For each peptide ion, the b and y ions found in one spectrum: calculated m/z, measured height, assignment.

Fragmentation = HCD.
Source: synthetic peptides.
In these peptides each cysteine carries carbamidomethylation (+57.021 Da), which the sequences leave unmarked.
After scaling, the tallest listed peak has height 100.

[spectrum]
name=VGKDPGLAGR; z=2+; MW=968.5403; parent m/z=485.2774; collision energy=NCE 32
mz	I	label
157.097	1	b2
175.119	3	y1
232.140	1	y2
285.192	3	b3
285.672	3	y6^2
303.178	2	y3
400.219	22	b4
407.233	6	y8^2
435.743	12	y9^2
473.283	5	y5
570.336	100	y6
685.363	18	y7
813.458	2	y8
870.479	4	y9

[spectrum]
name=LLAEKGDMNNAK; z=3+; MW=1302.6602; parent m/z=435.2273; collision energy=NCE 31
mz	I	label
147.113	20	y1
218.150	10	y2
227.175	15	b2
332.193	8	y3
439.213	62	y8^2
446.236	10	y4
503.735	12	y9^2
539.253	61	y10^2
577.276	23	y5
595.795	39	y11^2
692.303	11	y6
749.325	100	y7
877.420	32	y8
1006.462	6	y9
1077.499	2	y10

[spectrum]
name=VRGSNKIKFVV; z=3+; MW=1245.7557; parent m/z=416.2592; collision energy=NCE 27
mz	I	label
118.086	56	y1
217.155	8	y2
256.177	6	b2
257.640	1	b5^2
303.205	2	y5^2
321.688	5	b6^2
367.252	2	y6^2
378.230	16	b7^2
400.230	11	b4
442.277	26	b8^2
492.318	25	y4
514.273	33	b5
515.811	55	b9^2
565.346	100	b10^2
574.351	7	y10^2
605.402	14	y5
642.368	28	b6
733.497	2	y6
755.452	17	b7
883.547	8	b8

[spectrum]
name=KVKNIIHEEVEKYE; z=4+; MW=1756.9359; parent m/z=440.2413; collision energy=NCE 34
mz	I	label
148.060	100	y1
228.171	24	b2
311.124	69	y2
334.169	7	y5^2
356.266	7	b3
364.545	7	b9^3
417.271	31	b7^2
439.219	52	y3
481.793	17	b8^2
510.931	7	y12^3
531.741	24	y8^2
543.954	10	y13^3
546.314	31	b9^2
568.261	45	y4
588.283	14	y9^2
595.848	7	b10^2
644.825	3	y10^2
660.370	7	b11^2
667.330	14	y5
701.846	7	y11^2
796.372	3	y6
925.415	7	y7